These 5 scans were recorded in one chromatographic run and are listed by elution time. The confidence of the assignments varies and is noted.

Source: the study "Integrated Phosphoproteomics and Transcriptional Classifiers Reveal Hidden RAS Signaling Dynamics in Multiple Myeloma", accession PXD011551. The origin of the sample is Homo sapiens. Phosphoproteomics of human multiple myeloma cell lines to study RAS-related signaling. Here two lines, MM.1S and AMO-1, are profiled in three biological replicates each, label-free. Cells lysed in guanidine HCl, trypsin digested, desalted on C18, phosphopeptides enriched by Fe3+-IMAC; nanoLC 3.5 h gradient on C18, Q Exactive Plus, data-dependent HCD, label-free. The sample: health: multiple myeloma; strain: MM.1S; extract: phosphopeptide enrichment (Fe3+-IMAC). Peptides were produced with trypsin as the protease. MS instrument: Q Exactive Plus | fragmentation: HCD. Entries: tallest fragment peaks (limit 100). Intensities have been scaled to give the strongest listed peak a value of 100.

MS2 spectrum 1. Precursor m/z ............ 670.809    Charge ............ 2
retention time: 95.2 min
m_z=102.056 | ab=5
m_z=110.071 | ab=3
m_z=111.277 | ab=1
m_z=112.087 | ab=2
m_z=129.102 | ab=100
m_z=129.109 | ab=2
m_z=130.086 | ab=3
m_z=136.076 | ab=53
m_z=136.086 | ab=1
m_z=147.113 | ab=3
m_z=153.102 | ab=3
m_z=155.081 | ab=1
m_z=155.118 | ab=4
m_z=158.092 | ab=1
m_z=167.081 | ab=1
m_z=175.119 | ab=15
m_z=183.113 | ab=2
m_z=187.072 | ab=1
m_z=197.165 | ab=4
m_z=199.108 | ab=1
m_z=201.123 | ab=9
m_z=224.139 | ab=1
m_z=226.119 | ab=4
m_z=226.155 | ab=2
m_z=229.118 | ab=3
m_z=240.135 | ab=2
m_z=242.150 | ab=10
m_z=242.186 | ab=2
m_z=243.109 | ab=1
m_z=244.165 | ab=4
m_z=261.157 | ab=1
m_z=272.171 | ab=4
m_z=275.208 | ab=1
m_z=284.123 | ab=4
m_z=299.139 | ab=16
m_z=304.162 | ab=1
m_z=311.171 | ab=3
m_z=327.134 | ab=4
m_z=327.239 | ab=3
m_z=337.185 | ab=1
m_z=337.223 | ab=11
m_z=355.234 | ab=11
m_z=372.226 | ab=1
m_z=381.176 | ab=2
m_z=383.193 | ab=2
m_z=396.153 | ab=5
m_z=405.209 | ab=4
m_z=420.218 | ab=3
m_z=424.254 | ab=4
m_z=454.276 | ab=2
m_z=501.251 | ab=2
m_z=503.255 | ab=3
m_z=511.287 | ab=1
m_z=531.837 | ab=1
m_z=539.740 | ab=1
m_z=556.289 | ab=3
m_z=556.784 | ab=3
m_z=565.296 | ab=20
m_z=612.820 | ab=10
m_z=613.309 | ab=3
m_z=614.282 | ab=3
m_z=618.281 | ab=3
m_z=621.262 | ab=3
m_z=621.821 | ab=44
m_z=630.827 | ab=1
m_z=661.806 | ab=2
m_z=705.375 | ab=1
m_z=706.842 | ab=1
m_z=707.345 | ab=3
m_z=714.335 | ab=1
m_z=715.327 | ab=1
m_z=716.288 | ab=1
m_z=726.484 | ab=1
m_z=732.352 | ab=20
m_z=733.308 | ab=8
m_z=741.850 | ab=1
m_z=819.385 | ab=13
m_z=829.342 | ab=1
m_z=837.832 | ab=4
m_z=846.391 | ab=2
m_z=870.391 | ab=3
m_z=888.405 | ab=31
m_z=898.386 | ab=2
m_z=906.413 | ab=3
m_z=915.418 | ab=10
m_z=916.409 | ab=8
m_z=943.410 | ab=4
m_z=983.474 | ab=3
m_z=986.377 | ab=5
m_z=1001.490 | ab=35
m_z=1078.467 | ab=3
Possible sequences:
1. [Acetyl]-AKIS[Phospho]SPTETER: 0.99
Identified fragments: [(621.821, "parent-H3PO4²⁺"), (1001.490, "y9-H3PO4"), (888.405, "y8-H3PO4"), (565.296, "y10-H3PO4²⁺"), (732.352, "y6"), (175.119, "y1"), (819.385, "y7"), (337.223, "b3-H2O"), (355.234, "b3"), (242.150, "b2"), (102.056, "Imm-E"), (986.377, "y8"), (405.209, "y3"), (424.254, "b4-H3PO4"), (614.282, "y10²⁺"), (327.239, "a3"), (112.087, "Imm-R-NH3"), (242.186, "internal KI"), (661.806, "parent-H2O²⁺"), (501.251, "y9-H3PO4²⁺"), (511.287, "b5-H3PO4"), (224.139, "b2-H2O"), (714.335, "y6-H2O"), (158.092, "y1-NH3"), (304.162, "y2"), (715.327, "y6-NH3"), (199.108, "internal PT")]

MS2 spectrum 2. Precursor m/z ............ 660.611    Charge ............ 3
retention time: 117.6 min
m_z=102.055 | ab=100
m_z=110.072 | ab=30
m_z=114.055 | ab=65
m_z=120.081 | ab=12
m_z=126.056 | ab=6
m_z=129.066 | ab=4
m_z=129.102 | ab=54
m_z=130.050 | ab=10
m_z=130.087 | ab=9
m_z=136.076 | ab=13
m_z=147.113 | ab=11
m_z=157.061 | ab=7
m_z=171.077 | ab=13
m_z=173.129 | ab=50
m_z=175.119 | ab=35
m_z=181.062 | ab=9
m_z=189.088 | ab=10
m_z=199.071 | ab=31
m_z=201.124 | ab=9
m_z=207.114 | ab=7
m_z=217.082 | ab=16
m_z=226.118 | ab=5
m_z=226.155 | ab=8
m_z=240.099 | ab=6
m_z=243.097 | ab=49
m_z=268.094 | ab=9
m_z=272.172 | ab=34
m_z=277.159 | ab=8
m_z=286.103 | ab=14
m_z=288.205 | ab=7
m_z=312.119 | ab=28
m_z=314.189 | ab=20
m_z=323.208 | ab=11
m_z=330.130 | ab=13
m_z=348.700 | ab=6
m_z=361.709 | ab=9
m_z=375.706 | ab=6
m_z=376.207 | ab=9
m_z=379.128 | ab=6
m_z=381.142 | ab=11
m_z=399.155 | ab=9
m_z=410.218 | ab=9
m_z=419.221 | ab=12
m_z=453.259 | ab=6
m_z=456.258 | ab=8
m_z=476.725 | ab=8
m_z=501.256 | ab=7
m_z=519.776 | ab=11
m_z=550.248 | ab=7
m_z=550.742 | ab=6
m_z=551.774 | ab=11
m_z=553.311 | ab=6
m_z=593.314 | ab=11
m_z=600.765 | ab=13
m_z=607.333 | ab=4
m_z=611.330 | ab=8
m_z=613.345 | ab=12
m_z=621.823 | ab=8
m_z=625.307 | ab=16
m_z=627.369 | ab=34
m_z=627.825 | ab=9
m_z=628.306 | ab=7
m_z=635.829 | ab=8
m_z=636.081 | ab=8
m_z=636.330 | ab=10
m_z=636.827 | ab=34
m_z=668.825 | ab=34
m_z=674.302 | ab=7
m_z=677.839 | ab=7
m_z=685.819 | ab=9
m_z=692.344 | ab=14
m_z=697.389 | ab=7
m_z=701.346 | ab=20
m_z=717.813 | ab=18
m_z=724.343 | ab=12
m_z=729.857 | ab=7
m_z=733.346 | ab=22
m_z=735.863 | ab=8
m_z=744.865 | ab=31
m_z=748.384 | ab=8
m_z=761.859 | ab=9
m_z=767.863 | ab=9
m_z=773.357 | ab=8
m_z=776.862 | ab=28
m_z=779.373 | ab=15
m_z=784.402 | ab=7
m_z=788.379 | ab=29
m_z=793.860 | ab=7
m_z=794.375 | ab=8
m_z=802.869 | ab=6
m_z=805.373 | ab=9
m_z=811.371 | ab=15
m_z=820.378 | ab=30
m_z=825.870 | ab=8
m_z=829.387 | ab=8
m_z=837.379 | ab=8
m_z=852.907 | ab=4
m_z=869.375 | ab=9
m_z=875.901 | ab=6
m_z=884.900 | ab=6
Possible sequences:
1. [Acetyl]-AESSESFTM[Oxidation]ASS[Phospho]PAQRR: 0.95
Identified fragments: [(102.055, "Imm-E"), (114.055, "b1"), (243.097, "b2"), (175.119, "y1"), (627.369, "y5"), (668.825, "y12-H3PO4²⁺"), (820.378, "y15-H3PO4²⁺"), (312.119, "b3-H2O"), (776.862, "y14-H3PO4²⁺"), (733.346, "y13-H3PO4²⁺"), (314.189, "y5²⁺"), (717.813, "y12²⁺"), (625.307, "y11-H3PO4²⁺"), (600.765, "y10²⁺"), (330.130, "b3"), (120.081, "Imm-F"), (551.774, "y10-H3PO4²⁺"), (869.375, "y15²⁺"), (399.155, "b4-H2O"), (685.819, "y12-CH4SO²⁺"), (794.375, "y6"), (476.725, "y8²⁺"), (550.248, "y9²⁺"), (674.302, "y11²⁺"), (501.256, "y9-H3PO4²⁺"), (884.900, "y16-H3PO4²⁺"), (453.259, "internal PAQR"), (348.700, "y6-H3PO4²⁺")]

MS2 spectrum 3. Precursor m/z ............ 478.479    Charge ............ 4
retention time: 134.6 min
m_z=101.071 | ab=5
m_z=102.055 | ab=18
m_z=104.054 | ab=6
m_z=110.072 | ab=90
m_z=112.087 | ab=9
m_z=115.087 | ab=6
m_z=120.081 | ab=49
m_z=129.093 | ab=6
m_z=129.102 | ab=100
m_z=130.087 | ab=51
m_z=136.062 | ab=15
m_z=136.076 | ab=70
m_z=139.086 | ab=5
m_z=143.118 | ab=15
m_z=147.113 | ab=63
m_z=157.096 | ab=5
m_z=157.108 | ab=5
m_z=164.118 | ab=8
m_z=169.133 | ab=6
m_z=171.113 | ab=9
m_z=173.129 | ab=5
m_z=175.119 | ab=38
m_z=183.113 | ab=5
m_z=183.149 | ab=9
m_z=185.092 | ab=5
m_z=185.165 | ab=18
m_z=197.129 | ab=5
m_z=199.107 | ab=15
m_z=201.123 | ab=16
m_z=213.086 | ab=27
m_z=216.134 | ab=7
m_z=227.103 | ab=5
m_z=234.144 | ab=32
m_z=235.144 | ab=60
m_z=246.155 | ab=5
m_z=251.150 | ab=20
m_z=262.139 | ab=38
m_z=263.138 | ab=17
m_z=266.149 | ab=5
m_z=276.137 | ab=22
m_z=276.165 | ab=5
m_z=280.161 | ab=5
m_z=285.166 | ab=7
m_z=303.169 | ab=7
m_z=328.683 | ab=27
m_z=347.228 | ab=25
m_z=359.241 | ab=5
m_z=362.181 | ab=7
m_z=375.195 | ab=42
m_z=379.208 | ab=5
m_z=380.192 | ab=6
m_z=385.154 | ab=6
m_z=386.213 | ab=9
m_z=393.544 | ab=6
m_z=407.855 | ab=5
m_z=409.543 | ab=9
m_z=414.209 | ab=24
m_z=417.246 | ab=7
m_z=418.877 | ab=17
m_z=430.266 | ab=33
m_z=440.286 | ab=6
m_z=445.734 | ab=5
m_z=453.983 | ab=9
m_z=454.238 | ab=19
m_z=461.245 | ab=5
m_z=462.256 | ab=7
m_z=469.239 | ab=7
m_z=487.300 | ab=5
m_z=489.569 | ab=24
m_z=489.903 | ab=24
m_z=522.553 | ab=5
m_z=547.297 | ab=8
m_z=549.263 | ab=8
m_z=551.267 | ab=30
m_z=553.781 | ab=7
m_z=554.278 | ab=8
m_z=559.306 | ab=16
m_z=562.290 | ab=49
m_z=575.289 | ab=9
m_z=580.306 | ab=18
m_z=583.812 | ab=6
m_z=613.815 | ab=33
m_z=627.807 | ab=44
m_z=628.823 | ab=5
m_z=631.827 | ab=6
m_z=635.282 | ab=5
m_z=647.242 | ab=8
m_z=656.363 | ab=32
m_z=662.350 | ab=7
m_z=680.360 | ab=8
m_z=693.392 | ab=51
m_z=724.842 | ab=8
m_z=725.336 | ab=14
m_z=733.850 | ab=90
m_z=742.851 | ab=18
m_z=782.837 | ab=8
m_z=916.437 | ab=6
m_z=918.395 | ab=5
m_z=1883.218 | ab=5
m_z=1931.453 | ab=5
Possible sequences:
1. RQEHLSRFS[Phospho]MPDLSK: 0.75
2. RQEHLS[Phospho]RFSMPDLSK: 0.20
The site of the modification is ambiguous.
Identified fragments, assuming the first: [(129.102, "y1-H2O"), (110.072, "Imm-H"), (733.850, "b12-H3PO4²⁺"), (147.113, "y1"), (130.087, "y1-NH3"), (562.290, "b9-H3PO4²⁺"), (120.081, "Imm-F"), (627.807, "b10-H3PO4²⁺"), (234.144, "y2"), (551.267, "b4"), (347.228, "y3"), (414.209, "b3"), (276.137, "b4²⁺"), (454.238, "b7²⁺"), (102.055, "Imm-E"), (559.306, "y5"), (725.336, "b11²⁺"), (112.087, "Imm-R-NH3"), (386.213, "a3"), (575.289, "y10-H3PO4²⁺"), (453.983, "parent-H3PO4⁴⁺"), (782.837, "b12²⁺"), (303.169, "b7³⁺"), (216.134, "y2-H2O"), (462.256, "y4"), (285.166, "b2"), (631.827, "y11-H3PO4²⁺"), (380.192, "y7-H3PO4²⁺"), (104.054, "Imm-M"), (280.161, "y5²⁺"), (101.071, "Imm-Q"), (445.734, "b7-NH3²⁺"), (407.855, "b9³⁺")]

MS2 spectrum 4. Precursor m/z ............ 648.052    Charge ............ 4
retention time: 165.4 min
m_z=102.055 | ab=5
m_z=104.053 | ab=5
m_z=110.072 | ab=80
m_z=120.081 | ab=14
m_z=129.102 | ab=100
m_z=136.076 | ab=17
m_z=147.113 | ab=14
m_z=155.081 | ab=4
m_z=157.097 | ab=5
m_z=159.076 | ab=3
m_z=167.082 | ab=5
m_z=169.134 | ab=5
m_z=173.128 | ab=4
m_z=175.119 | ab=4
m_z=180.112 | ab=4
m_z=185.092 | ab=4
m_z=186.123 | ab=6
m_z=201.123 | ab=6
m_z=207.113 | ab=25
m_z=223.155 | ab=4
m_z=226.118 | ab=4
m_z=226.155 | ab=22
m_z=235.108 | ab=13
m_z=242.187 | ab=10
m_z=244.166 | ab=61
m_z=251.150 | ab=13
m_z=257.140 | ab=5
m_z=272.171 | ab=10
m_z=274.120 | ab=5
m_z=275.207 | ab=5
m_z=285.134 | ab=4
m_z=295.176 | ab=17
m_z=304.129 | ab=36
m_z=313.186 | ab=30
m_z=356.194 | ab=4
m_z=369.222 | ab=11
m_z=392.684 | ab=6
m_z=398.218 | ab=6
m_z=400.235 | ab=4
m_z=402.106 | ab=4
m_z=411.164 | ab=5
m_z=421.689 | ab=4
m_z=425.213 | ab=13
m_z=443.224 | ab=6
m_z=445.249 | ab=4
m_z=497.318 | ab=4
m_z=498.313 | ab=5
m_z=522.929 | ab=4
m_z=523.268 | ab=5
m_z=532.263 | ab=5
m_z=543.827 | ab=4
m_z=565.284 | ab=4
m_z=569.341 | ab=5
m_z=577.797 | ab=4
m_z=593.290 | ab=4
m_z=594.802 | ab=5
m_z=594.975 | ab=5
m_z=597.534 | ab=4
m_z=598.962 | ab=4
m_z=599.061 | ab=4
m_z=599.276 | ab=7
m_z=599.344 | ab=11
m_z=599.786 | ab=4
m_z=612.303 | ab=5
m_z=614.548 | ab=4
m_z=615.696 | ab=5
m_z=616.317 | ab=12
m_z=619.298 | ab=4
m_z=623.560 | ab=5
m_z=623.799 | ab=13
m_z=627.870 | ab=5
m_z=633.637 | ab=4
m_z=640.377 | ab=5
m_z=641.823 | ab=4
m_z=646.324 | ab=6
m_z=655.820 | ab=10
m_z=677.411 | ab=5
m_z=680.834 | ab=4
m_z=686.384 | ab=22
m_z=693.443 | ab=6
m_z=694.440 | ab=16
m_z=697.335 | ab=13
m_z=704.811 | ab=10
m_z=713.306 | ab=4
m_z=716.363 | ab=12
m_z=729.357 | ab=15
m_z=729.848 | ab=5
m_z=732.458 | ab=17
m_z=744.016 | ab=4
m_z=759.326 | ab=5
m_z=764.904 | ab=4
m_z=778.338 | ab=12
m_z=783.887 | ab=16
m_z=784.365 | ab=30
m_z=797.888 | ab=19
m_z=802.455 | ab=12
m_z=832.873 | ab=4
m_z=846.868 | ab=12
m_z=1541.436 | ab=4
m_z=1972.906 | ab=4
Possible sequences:
1. SFS[Phospho]PKDDTSLHLFHISTGKS[Phospho]PK: 0.95
Identified fragments: [(129.102, "y1-H2O"), (110.072, "Imm-H"), (244.166, "y2"), (304.129, "b3-H3PO4"), (784.365, "y7"), (313.186, "y3-H3PO4"), (207.113, "a2"), (226.155, "y2-H2O"), (686.384, "y7-H3PO4"), (797.888, "b14-H3PO4²⁺"), (729.357, "b13-H3PO4²⁺"), (147.113, "y1"), (120.081, "Imm-F"), (697.335, "y6"), (235.108, "b2"), (251.150, "internal LH"), (778.338, "b13²⁺"), (716.363, "y12²⁺"), (846.868, "b14²⁺"), (704.811, "b12²⁺"), (655.820, "b12-H3PO4²⁺"), (599.276, "b11-H3PO4²⁺"), (186.123, "internal GK"), (398.218, "internal HLF"), (392.684, "y7²⁺"), (201.123, "internal SL"), (623.560, "parent-H3PO4⁴⁺"), (257.140, "internal FH-CO"), (157.097, "y3-H3PO4²⁺"), (411.164, "y3"), (759.326, "b7-H3PO4"), (400.235, "y8-H3PO4²⁺"), (173.128, "internal SL-CO"), (285.134, "internal FH"), (223.155, "internal LH-CO"), (402.106, "b3"), (159.076, "internal TG")]

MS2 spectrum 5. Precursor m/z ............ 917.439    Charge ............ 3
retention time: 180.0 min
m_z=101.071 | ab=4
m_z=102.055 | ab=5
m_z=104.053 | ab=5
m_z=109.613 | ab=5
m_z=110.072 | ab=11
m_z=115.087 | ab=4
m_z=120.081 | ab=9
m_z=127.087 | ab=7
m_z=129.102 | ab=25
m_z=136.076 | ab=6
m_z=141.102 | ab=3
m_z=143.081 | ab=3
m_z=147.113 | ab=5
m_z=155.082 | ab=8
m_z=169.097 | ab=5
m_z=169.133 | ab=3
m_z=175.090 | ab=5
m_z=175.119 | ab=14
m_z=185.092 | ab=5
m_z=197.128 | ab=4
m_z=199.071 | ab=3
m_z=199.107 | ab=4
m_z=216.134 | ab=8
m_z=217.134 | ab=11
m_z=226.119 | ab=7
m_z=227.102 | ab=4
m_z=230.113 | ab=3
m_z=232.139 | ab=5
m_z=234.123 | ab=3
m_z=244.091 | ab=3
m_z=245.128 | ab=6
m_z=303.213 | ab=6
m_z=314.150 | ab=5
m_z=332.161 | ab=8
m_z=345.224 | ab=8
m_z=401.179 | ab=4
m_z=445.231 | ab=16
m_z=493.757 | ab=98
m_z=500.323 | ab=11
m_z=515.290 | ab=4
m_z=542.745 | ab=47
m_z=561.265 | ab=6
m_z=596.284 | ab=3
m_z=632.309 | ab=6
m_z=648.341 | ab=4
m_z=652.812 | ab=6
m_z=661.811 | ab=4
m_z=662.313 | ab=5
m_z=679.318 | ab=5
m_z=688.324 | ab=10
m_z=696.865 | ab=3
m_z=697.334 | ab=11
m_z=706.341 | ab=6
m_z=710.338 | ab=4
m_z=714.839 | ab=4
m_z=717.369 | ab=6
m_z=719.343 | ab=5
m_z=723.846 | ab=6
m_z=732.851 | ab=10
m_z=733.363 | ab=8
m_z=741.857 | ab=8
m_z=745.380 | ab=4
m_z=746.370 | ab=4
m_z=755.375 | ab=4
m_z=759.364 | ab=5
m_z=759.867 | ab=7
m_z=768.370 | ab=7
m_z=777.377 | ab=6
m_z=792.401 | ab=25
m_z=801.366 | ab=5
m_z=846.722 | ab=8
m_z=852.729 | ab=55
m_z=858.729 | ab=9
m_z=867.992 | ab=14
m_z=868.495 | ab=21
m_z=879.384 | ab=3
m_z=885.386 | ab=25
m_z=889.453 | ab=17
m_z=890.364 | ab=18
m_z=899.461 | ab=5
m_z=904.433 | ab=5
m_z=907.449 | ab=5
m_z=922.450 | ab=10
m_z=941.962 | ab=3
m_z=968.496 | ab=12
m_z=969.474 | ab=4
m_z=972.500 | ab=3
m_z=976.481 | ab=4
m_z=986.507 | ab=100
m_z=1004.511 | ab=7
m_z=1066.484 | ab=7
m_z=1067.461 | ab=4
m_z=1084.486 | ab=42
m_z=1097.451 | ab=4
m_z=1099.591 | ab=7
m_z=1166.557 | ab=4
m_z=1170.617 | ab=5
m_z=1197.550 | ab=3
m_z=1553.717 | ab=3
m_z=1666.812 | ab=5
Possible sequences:
1. SKVSSSSGTTPFSSAAALPPGSYAS[Phospho]LGR: 0.80
2. SKVSSSSGTTPFSSAAALPPGS[Phospho]YASLGR: 0.10
The site of the modification is ambiguous.
Identified fragments, assuming the first: [(986.507, "y10-H3PO4"), (493.757, "y10-H3PO4²⁺"), (542.745, "y10²⁺"), (1084.486, "y10"), (792.401, "y8-H3PO4"), (890.364, "y8"), (889.453, "y9-H3PO4"), (445.231, "y9-H3PO4²⁺"), (175.119, "y1"), (697.334, "b15-H2O²⁺"), (217.134, "internal PF-CO"), (732.851, "b16-H2O²⁺"), (922.450, "b10"), (120.081, "Imm-F"), (741.857, "b16²⁺"), (332.161, "internal PFS"), (216.134, "b2"), (345.224, "y3"), (155.082, "internal PG"), (1099.591, "y11-H3PO4"), (1066.484, "y10-H2O"), (768.370, "b17-H2O²⁺"), (127.087, "internal PG-CO"), (136.076, "Imm-Y"), (245.128, "internal PF"), (561.265, "internal PFSSAA"), (706.341, "b15²⁺"), (777.377, "b17²⁺"), (904.433, "b10-H2O"), (1666.812, "b18"), (314.150, "internal PFS-H2O"), (1170.617, "y12-H3PO4"), (232.139, "y2"), (662.313, "b14-NH3²⁺"), (199.107, "b2-NH3"), (115.087, "internal AA-CO"), (648.341, "y6-H3PO4"), (661.811, "b14-H2O²⁺"), (1067.461, "y10-NH3"), (1166.557, "b12"), (1197.550, "y11"), (230.113, "internal SAA"), (143.081, "internal AA"), (1553.717, "b17")]